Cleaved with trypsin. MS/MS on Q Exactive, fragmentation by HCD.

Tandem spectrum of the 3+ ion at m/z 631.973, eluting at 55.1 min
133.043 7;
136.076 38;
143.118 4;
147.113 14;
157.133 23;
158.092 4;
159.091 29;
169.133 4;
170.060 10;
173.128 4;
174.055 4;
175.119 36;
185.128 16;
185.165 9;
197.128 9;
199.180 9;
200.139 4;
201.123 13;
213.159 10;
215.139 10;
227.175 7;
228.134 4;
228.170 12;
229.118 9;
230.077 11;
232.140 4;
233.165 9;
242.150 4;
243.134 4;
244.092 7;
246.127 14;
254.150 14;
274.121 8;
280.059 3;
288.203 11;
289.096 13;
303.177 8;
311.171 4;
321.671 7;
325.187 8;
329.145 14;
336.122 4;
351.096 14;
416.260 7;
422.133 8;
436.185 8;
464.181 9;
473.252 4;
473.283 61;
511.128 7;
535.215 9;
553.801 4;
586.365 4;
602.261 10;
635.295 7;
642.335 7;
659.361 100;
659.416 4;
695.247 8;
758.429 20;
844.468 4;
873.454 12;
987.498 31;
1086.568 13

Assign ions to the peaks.
133.043 (C(cam) immonium), 157.133 (a2), 158.092 (y1-NH3), 159.091 (W immonium), 175.119 (y1), 185.128 (b2), 185.165 (internal IV-CO), 213.159 (internal IV), 230.077 (internal ND), 242.150 (internal LQ), 246.127 (internal C(+57.02)I-CO), 274.121 (internal C(+57.02)I), 280.059 (internal C(+47.98)AG), 289.096 (internal GAC(+57.02)), 303.177 (y2), 321.671 (y5-NH3 2+), 329.145 (internal VND), 336.122 (b3), 351.096 (internal C(+47.98)AGA), 416.260 (y3), 436.185 (a5), 464.181 (b5), 473.283 (y4), 535.215 (b6), 642.335 (y5-NH3), 659.361 (y5), 695.247 (b7), 758.429 (y6), 873.454 (y7), 987.498 (y8), 1086.568 (y9)

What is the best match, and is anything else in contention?
ALC(+47.98)AGAC(+57.02)IVNDVWGLQR
Assignment confidence: 90%

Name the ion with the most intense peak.
The m/z 659.361 peak is y5, meaning the last 5 residues (WGLQR), charge 1+.

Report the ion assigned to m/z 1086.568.
m/z 1086.568 = y9; the last 9 residues (VNDVWGLQR), charge 1+.

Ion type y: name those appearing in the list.
y1, y2, y3, y4, y5, y6, y7, y8 and y9.